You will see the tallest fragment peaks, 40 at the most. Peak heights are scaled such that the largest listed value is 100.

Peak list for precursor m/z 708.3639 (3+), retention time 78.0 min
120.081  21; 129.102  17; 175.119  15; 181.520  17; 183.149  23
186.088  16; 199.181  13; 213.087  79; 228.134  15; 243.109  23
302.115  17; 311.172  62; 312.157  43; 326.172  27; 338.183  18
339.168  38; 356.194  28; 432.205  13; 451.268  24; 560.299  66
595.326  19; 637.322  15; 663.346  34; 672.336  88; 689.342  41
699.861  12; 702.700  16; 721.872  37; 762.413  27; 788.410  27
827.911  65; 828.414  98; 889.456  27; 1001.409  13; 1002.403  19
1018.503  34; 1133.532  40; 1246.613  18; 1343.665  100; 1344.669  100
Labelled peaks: y4 (560.299) | y5 (689.342) | y6 (788.410) | y7 (889.456) | y8 (1018.503) | y9 (1133.532) | y10 (1246.613) | y11 (1343.665) | y11^2+ (672.336) | y12^2+ (721.872) | y14^2+ (827.911) | b2 (186.088) | b3 (243.109) | b4 (356.194) | y1-18 (129.102) | b4-18 (338.183) | b4-17 (339.168) | b5-18 (451.268) | b7-18 (663.346) | b8-18 (762.413) | int(PD) (213.087) | int(GGL) (228.134) | int(PDV) (312.157) | int(LPD) (326.172) | int(PDVPLD) (637.322) | y14^2+ M+1 (828.414) | y11 M+1 (1344.669)
Sequences that fit:
- QGGLLPDVPLDETVEPC[Carbamidomethyl]RK [confident]
Precursor mass error: -1.4 ppm; Explained intensity: 81%; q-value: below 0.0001; Protein match: Transmembrane protein (TGME49_293430, A0A125YHH8); Precursor neutral mass: 2122.070 Da

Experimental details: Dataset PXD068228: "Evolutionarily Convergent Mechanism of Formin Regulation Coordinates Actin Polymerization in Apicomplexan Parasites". In terms of species, the sample is from Toxoplasma gondii ME49. The study asks how formin 1 (FRM1) in Toxoplasma gondii is positioned at the parasite apex and regulated during the switch from intracellular replication to motility. Proteins bound to beads, likely co-purifying with FRM1, were identified by mass spectrometry; this revealed a complex with a protein methyltransferase. Conditions of this sample: strain: ME49; extract: in-gel tryptic digest. Digested with trypsin. Instrument of acquisition: Orbitrap Eclipse.